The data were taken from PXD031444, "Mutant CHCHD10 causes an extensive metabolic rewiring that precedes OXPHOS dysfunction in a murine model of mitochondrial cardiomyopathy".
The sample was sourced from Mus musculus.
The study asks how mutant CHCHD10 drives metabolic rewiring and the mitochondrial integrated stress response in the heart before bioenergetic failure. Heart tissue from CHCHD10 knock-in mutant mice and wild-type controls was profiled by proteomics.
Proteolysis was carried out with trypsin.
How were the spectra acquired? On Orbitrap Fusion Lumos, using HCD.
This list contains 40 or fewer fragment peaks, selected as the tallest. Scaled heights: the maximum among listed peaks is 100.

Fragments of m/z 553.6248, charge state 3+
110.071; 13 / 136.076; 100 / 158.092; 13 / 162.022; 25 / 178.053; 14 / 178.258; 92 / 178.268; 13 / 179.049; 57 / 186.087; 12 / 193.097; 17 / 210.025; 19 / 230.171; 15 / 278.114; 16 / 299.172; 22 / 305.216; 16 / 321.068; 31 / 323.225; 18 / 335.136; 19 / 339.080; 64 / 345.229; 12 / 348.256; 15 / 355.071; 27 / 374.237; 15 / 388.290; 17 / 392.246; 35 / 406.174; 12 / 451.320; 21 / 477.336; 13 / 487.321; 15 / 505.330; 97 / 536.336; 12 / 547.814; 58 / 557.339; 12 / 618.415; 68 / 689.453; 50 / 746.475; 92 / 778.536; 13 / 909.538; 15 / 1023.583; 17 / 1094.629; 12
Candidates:
1. (+304.21)-SIIAGYNAILC(+57.02)C(+57.02), high
Molecular formula: C66[13C]7H120N16[15N]2O21S2 | Theoretical neutral mass: 1657.8492 Da | Mass error: +2.0 ppm | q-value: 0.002 | Source protein: Myosin-binding protein C, cardiac-type (Mybpc3, O70468) | Position in protein: 1187-1198 | Residues the ladder does not order: none
Peak identities: 136.08 [imm(Y)], 158.09 [internal-NA-CO], 179.05 [y1], 186.09 [internal-NA], 278.11 [internal-YN], 299.17 [internal-NAI], 305.22 [tag ion], 321.07 [y2-H2O], 335.14 [internal-GYN], 339.08 [y2], 392.25 [b1], 406.17 [internal-AGYN], 477.34 [a2], 487.32 [b2-H2O], 505.33 [b2], 618.42 [b3], 689.45 [b4], 746.48 [b5], 909.54 [b6], 1023.58 [b7], 1094.63 [b8]